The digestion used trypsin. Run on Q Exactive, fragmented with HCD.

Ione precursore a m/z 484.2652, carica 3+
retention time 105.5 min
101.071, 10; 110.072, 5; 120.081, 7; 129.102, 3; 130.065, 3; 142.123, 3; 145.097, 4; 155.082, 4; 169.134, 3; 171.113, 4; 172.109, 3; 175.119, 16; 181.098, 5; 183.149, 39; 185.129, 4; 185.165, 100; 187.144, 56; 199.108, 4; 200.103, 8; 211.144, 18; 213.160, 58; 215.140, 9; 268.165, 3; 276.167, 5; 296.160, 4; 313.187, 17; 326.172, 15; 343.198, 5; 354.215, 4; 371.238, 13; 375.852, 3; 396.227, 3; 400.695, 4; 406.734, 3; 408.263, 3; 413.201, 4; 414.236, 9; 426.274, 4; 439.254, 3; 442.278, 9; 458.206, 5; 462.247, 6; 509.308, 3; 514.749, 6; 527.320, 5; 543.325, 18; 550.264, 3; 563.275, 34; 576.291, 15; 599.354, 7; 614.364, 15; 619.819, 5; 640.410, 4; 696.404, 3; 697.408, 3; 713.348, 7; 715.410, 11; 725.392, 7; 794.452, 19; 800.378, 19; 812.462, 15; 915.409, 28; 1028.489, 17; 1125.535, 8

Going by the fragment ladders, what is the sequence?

For precursor m/z 484.2652 and charge 3+: neutral mass 1449.774 Da.

The y ladder begins at 19.018 (water plus a proton) and is read from the C-terminus:
y1 175.119: +156.101 = R
y2 276.167: +101.048 = T
y3 462.247: +186.080 = W
y4 576.291: +114.044 = N
y5 713.348: +137.057 = H
y6 800.378: +87.030 = S
y7 915.409: +115.031 = D
y8 1028.489: +113.080 = L/I
y9 1125.535: +97.046 = P
Remainder from the last y ion to MH+: 325.25 = an open gap

Result: <gap 325.25>PLDSHNWTR, incomplete where a mass is shown. Read L as L or I.

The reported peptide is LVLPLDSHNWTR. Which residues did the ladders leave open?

325.25 Da is LVL, whose residues add up to 325.237.
The peptide's calculated mass is 1449.773 Da.

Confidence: 0.99
Matched peaks: 110.072 -> imm H; 175.119 -> y1; 183.149 -> internal-LP-CO; 185.165 -> a2; 211.144 -> internal-LP; 213.160 -> b2; 276.167 -> y2; 326.172 -> internal-PLD; 375.852 -> y9+++; 400.695 -> y6++; 413.201 -> internal-PLDS; 439.254 -> internal-LPLD; 458.206 -> y7++; 462.247 -> y3; 514.749 -> y8++; 550.264 -> internal-PLDSH; 563.275 -> y9++; 576.291 -> y4; 619.819 -> y10++; 713.348 -> y5; 800.378 -> y6; 915.409 -> y7; 1028.489 -> y8; 1125.535 -> y9
Probably co-isolated: TIQALLPTATAPVR (3+), giving 215.140 -> b2; 343.198 -> b3; 371.238 -> y3; 414.236 -> b4; 442.278 -> y4; 527.320 -> b5; 543.325 -> y5; 614.364 -> y6; 715.410 -> y7; 812.462 -> y8